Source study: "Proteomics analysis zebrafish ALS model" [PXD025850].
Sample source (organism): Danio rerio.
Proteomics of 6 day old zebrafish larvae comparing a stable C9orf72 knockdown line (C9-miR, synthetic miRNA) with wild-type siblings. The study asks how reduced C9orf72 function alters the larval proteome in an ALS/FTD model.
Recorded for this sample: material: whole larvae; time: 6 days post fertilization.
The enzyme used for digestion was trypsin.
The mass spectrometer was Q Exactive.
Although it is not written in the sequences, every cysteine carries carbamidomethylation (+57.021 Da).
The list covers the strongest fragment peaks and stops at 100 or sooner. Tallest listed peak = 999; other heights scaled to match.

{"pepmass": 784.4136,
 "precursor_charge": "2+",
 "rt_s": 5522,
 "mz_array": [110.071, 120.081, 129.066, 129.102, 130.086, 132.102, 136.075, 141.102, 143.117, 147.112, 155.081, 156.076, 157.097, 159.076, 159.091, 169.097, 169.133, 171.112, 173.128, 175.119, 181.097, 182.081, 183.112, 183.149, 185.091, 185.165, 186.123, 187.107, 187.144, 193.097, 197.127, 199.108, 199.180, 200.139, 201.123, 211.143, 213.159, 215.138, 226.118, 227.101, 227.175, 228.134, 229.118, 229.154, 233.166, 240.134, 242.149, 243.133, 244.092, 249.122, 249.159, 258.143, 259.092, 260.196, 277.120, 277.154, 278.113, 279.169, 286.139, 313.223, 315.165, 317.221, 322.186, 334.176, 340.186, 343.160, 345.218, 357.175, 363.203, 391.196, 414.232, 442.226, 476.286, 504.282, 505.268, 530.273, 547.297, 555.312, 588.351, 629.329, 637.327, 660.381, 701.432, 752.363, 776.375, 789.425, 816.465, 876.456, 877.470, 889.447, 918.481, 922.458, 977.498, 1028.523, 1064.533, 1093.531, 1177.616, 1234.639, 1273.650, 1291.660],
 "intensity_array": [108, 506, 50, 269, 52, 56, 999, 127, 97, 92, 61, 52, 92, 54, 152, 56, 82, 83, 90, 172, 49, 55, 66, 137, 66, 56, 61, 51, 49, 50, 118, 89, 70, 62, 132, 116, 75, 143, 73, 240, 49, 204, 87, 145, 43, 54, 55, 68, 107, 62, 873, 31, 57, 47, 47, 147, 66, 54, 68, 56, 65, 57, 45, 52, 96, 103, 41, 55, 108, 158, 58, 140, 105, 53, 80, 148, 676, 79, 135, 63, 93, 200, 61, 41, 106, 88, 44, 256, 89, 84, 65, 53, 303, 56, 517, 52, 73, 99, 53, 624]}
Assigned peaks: 120.081 is immonium F; 136.075 is immonium Y; 143.117 is int IG-CO; 171.112 is int IG; 173.128 is int LS-CO; 175.119 is y1; 183.112 is int LS-H2O; 183.149 is int IP-CO; 201.123 is int LS; 211.143 is int IP; 215.138 is int EI-CO; 226.118 is int PQ; 228.134 is int IGG; 240.134 is int GLS-H2O; 243.133 is int EI; 249.159 is a2; 258.143 is int GLS; 277.154 is b2; 315.165 is int GGLS; 322.186 is y2; 334.176 is b3; 340.186 is int EIP; 363.203 is a4; 391.196 is b4; 476.286 is a5; 504.282 is b5; 530.273 is y4-NH3; 547.297 is y4; 637.327 is y12-H2O++; 660.381 is y5; 789.425 is y6; 876.456 is y7; 977.498 is y8; 1064.533 is y9; 1177.616 is y10; 1234.639 is y11; 1273.650 is y12-H2O; 1291.660 is y12
Sequence: YIGGLSTSEIPQFR - high, 90%
Mods: none; Elemental formula: C71H110N18O22; Error: +5.4 ppm; Share of listed intensity explained: 62%; Cleavages seen: 11 of 13; From protein: Dihydropyrimidine dehydrogenase [NADP(+)] (dpyd, Q6NYG8); Position in protein: 222-235; Organism: Danio rerio; Stretches of unproven order: Y1-I2, P11-Q12